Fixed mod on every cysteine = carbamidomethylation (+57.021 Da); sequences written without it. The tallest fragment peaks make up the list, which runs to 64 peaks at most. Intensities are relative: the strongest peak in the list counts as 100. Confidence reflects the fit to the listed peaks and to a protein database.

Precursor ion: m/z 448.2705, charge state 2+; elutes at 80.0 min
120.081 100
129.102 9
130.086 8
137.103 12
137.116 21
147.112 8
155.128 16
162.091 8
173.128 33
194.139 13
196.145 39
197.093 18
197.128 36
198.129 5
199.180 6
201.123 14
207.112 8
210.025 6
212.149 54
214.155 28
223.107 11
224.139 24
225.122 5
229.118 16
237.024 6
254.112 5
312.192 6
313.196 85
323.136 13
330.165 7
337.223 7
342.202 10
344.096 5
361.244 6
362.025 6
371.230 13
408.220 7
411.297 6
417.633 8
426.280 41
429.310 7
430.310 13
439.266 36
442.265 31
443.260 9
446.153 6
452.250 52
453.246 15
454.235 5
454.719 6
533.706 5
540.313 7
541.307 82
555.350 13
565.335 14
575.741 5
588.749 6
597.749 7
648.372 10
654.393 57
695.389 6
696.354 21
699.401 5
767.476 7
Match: QLIDITGK[Label:13C(6)15N(2)], 0.99
Modified residues: a heavy SILAC label on K8; Monoisotopic mass: 894.5266 Da; Matched intensity: 51%; Bonds covered: 7 of 7; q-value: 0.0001; Observed mass: 894.526 Da; Order not shown by the fragments: none
Ion assignments:
* 313.20 = y3
* 541.31 = y5
* 654.39 = y6
* 212.15 = y2
* 452.25 = b4-H2O
* 426.28 = y4
* 439.27 = prec-H2O²⁺
* 214.16 = a2
* 224.14 = b2-H2O
* 137.12 = y1-H2O
* 229.12 = internal-ID
* 155.13 = y1
* 565.34 = b5-H2O
* 201.12 = internal-ID-CO
* 194.14 = y2-H2O
* 342.20 = internal-LID
* 337.22 = b3-H2O
* 330.17 = internal-DIT
* 767.48 = y7
* 225.12 = b2-NH3

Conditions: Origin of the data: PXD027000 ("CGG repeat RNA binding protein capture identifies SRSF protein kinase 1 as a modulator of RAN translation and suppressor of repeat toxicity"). The material is from Homo sapiens. Experimental condition: strain: HEK293T; material: cells; extract: FLAG pull-down of PP7-tagged RNA. The proteins were cleaved with trypsin. Data were collected with HCD fragmentation on Orbitrap Fusion.